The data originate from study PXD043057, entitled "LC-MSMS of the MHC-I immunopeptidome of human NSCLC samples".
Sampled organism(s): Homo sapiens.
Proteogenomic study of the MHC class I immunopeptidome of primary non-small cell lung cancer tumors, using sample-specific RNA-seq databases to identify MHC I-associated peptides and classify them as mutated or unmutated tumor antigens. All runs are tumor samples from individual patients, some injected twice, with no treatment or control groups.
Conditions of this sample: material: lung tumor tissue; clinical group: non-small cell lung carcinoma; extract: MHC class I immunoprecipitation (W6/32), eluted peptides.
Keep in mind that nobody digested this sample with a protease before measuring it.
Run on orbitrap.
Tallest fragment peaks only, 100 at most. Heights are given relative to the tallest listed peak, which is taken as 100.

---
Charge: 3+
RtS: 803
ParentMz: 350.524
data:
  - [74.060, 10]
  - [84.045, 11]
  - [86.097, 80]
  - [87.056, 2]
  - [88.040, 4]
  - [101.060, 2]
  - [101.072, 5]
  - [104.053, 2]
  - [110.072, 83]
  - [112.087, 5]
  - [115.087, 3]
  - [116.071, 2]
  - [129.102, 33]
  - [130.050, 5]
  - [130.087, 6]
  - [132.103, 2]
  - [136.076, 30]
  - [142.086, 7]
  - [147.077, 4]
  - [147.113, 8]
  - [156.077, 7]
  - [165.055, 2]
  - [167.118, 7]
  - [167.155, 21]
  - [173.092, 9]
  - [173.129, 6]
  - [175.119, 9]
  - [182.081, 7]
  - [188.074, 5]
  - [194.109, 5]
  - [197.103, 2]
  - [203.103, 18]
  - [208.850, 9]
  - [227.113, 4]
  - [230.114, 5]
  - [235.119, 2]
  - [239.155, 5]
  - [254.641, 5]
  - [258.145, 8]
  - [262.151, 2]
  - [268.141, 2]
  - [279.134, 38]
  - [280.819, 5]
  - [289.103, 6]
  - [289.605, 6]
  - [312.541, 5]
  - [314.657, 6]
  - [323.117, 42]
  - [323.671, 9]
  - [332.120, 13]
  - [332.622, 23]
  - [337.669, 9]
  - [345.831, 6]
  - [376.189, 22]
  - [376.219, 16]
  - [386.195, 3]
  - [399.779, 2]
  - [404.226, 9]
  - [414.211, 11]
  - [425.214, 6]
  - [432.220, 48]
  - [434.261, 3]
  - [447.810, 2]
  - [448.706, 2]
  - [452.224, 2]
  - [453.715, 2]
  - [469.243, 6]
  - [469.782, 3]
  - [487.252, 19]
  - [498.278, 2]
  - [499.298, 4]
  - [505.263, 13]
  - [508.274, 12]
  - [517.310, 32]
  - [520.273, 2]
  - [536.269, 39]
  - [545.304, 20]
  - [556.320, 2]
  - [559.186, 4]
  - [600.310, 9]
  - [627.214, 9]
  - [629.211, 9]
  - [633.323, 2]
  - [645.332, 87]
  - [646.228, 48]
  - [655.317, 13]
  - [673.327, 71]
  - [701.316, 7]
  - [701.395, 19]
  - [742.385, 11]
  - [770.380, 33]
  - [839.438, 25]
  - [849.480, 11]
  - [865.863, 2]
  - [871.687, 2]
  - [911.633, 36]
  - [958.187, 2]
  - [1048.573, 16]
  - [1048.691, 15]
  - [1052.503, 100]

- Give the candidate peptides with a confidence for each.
  SRTSLETQK
Certainty: fairly high
Could also be: n/a

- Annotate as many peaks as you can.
  147.113 is y1, 74.060 is y1++, 376.219 is y3, 505.263 is y4, 432.220 is b4, 545.304 is b5, 452.224 is b8++, 129.102 is y1-H2O, 130.087 is y1-NH3, 258.145 is y2-NH3, 487.252 is y4-H2O, 227.113 is b2-NH3, 414.211 is b4-H2O, 404.226 is a4, 517.310 is a5, 84.045 is immonium E-H2O, 86.097 is immonium L/I, 101.072 is immonium Q, 112.087 is immonium R-NH3

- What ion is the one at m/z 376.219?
  The annotation at m/z 376.219 is y3, which stands for the last 3 residues (TQK), charge 1+.

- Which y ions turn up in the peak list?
  y1, y3 and y4.

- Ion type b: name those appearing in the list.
  b4, b5 and b8.